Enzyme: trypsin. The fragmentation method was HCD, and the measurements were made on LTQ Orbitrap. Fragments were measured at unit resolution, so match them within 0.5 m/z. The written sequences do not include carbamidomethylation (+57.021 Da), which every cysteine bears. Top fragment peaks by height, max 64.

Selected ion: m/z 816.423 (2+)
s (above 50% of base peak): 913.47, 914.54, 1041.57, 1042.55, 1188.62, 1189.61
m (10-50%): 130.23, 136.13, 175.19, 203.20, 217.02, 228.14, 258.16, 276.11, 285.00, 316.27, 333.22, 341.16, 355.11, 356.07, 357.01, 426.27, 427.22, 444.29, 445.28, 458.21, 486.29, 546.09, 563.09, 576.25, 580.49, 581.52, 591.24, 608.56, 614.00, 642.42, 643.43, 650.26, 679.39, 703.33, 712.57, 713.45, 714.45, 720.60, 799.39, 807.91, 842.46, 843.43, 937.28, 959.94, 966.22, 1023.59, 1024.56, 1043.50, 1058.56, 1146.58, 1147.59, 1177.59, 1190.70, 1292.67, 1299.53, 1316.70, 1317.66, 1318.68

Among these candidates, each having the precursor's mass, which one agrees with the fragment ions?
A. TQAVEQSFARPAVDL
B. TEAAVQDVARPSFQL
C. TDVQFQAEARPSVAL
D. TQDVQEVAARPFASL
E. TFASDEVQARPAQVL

Result: C, TDVQFQAEARPSVAL. In terms of matched b and y ions, the counts are 3 for A, 3 for B, 15 for C, 2 for D and 0 for E.

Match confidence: very high, 99%
Peak identities: y2 (203.20), b2 (217.02), b3 (316.27), b4-H2O (426.27), b4 (444.29), y5 (486.29), b5 (591.24), y6 (642.42), y7 (713.45), y7 isotope (714.45), y8 (842.46), y9 (913.47), y10-H2O (1023.59), y10-NH3 (1024.56), y10 (1041.57), b10 (1146.58), y11 (1188.62), y12 (1316.70)